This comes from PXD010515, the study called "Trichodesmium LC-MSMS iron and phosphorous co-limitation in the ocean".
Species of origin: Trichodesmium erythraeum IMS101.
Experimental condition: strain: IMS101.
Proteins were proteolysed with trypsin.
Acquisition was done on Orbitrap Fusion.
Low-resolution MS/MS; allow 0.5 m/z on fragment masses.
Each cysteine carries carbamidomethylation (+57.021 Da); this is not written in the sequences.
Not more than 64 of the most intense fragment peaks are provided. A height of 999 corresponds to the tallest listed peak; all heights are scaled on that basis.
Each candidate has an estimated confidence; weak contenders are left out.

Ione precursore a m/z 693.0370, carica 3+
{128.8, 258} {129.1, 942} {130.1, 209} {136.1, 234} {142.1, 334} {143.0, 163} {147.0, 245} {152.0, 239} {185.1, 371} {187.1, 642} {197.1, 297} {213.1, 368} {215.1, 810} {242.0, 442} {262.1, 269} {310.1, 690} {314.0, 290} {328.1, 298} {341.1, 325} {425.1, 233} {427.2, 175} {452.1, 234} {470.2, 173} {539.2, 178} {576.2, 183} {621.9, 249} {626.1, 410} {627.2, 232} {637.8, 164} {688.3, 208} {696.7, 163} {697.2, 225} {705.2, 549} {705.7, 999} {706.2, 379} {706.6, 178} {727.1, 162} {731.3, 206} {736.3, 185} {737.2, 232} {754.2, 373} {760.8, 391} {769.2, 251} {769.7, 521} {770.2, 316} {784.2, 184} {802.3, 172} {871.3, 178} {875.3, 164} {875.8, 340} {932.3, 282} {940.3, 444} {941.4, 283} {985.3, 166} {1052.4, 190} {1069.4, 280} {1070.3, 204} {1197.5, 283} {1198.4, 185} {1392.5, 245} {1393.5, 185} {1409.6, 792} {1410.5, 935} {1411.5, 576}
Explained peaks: imm Y 136.1, y1+ 147.0, a2+ 187.1, b2-H2O+ 197.1, y3++ 213.1, b2+ 215.1, y2+ 262.1, b3-H2O+ 310.1, b3+ 328.1, y3+ 425.1, b4+ 427.2, y4+ 539.2, y15+++ 621.9, y5+ 626.1, y11-NH3++ or y11-H2O++ 696.7, y11++ 705.7, y6-H2O+ 736.3, y6-NH3+ 737.2, y6+ 754.2, y12++ 769.2, b13++ 770.2, y14++ 875.8, y15++ 932.3, y7+ 940.3, y7+ 13C 941.4, y8-NH3+ 1052.4, y8+ 1069.4, y8+ 13C 1070.3, y9+ 1197.5, y9+ 13C 1198.4, y11-NH3+ 1392.5, y11-NH3+ 13C 1393.5, y11+ 1409.6
Likeliest peptide: LTLVLKPDKEWQSNYDK, 99%
Modified residues: none | Formula: C95H149N23O29 | Mass error: +0.0 ppm | Share of listed intensity explained: 54% | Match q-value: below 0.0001 | Protein: Peptidase M16C associated (Tery_1179, Q116N7) | Residues: 466-482 | Residues whose order the peaks leave open: L1-T2, P7-D8